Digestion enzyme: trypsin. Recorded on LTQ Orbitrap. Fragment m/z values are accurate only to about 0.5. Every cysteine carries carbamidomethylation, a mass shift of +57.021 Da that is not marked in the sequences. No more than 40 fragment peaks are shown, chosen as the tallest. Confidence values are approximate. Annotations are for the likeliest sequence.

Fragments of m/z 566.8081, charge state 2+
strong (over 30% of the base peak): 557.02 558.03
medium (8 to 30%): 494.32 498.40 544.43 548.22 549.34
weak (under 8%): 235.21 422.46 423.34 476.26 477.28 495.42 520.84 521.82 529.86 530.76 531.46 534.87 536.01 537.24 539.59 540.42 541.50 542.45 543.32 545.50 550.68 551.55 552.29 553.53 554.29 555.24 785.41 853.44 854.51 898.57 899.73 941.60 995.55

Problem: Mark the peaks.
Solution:
785.41: y6
898.57: y7 +I
995.55: y8 +P
498.40: y8(2+)
235.21: b2 +HP
558.03: precursor-18(2+)
899.73: y7+i

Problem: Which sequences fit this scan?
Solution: HPINLEFEK[Label:13C(6)], 0.90